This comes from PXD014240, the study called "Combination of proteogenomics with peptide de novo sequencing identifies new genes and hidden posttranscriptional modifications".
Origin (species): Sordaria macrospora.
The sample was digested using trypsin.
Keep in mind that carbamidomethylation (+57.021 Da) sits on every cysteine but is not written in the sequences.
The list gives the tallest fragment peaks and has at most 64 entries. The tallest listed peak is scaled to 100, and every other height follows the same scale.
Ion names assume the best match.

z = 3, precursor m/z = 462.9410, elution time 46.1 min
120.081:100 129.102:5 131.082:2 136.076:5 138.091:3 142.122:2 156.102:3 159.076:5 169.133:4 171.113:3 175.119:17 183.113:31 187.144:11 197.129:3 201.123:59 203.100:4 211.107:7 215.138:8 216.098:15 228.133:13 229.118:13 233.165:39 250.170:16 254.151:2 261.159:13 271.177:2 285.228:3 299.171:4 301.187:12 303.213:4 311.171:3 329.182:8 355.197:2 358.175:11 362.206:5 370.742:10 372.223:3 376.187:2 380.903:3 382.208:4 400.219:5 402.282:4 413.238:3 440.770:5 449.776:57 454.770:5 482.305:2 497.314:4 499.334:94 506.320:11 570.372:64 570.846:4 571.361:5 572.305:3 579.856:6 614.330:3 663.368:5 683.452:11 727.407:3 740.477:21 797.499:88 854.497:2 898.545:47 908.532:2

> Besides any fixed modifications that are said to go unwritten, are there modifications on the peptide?
No, none.

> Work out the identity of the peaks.
Imm-F at 120.081, TG-CO internal at 131.082, TG internal at 159.076, PV-CO internal at 169.133, GL internal at 171.113, y1 at 175.119, LT-CO internal at 187.144, PV internal at 197.129, a2 at 201.123, b2-H2O at 211.107, LT internal at 215.138, TGG internal at 216.098, GGL internal at 228.133, b2 at 229.118, FL-CO internal at 233.165, y4++ at 250.170, FL internal at 261.159, GGLA internal at 299.171, y2 at 303.213, LTGG internal at 329.182, b3-H2O at 358.175, FLT internal at 362.206, y7++ at 370.742, b3 at 376.187, y3 at 402.282, y9-H2O++ at 440.770, y9++ at 449.776, y4-NH3 at 482.305, y10-H2O++ at 497.314, y4 at 499.334, y10++ at 506.320, y5 at 570.372, y11-H2O++ at 570.846, b5-H2O at 572.305, y11++ at 579.856, y6 at 683.452, y7 at 740.477, y8 at 797.499, y9 at 898.545

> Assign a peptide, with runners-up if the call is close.
EVFLTGGLAPVKR (confidence 99%)